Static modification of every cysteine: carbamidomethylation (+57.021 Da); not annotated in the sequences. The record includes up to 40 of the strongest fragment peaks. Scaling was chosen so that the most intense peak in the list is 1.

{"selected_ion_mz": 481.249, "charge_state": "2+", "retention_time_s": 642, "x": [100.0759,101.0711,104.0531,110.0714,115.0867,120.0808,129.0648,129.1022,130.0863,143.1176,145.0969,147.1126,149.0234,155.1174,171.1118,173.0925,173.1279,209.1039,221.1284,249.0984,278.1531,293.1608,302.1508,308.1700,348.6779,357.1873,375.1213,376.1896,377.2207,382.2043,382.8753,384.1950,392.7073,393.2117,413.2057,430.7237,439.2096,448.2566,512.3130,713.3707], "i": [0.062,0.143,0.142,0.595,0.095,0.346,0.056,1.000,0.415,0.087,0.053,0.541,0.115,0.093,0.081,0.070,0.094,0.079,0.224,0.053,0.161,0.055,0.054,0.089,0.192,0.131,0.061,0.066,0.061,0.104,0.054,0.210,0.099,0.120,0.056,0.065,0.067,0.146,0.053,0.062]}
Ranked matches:
1. TFQHAVMK | almost certain, 99%
Modifications: none
Molecular formula: C43H68N12O11S
Calculated mass: 960.4851 Da
Bonds covered: 7 of 7
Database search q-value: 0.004
Species: Salmo salar
Termini: one end was not made by the enzyme
Identified fragments: 129.10: y1-H2O; 110.07: immonium H; 147.11: y1; 130.09: y1-NH3; 120.08: immonium F; 221.13: a2; 348.68: y6-NH3++; 278.15: y2; 448.26: y4; 101.07: immonium Q; 104.05: immonium M; 357.19: y6++; 308.17: int HAV; 143.12: int AV-CO; 171.11: int AV; 209.10: int HA; 439.21: int HAVM; 430.72: y7++; 713.37: y6; 377.22: y3; 293.16: y5++; 302.15: int AVM

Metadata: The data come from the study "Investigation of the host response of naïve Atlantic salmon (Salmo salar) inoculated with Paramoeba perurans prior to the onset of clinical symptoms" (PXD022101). Sampled organism(s): Salmo salar. Conditions of this sample: material: blood serum. Proteolysis: trypsin. How were the spectra acquired? On Q Exactive, using HCD.